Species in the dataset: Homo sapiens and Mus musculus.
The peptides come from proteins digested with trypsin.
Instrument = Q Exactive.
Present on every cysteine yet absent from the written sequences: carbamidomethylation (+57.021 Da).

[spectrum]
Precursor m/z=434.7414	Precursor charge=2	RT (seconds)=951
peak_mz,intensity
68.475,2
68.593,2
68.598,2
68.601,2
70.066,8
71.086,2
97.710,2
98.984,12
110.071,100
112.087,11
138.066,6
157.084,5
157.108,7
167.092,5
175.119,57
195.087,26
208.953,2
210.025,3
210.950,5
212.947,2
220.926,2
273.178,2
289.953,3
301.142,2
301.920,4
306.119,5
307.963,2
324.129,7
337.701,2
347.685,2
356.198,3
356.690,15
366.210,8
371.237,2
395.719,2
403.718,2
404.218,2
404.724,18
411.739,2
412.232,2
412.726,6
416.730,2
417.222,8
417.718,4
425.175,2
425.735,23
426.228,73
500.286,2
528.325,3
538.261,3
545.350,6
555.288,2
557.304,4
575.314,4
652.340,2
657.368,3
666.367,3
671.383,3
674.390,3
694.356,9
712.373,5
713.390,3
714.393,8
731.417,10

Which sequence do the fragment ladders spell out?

Precursor (2+) at m/z 434.7414: neutral mass 867.468 Da.

Series: y; read from: C-terminus; start: water plus a proton (19.018):
y1 175.119: +156.101 = R
y? 545.350: +370.231 = a gap of unknown composition
y? 674.390: +129.040 = E
y? 731.417: +57.027 = G
Last y ion to MH+: 137.06 = H

b series, read from the N-terminus, starting from a proton (1.007):
b2 195.087: +194.080 = a gap (could be G + H, in either order)
b3 324.129: +129.042 = E
b4 425.175: +101.046 = T
b5 538.261: +113.086 = L/I
b6 694.356: +156.095 = R
(MH+ - H2O) less the final b ion: 156.11 = R

The peptide in the match is HGETLRR, at 867.467 Da by calculation. Note that the steps do not separate L from I.

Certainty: 0.99
Fragment assignments:
- 110.071: immonium H
- 112.087: immonium R-NH3
- 157.108: y1-H2O
- 167.092: a2
- 175.119: y1
- 195.087: b2
- 273.178: y4++
- 306.119: b3-H2O
- 324.129: b3
- 337.701: y5++
- 347.685: b6++
- 366.210: y6++
- 371.237: internal TLR
- 425.175: b4
- 425.735: parent-H2O++
- 426.228: parent-NH3++
- 528.325: y4-NH3
- 538.261: b5
- 545.350: y4
- 657.368: y5-NH3
- 666.367: a6
- 674.390: y5
- 694.356: b6
- 714.393: y6-NH3
- 731.417: y6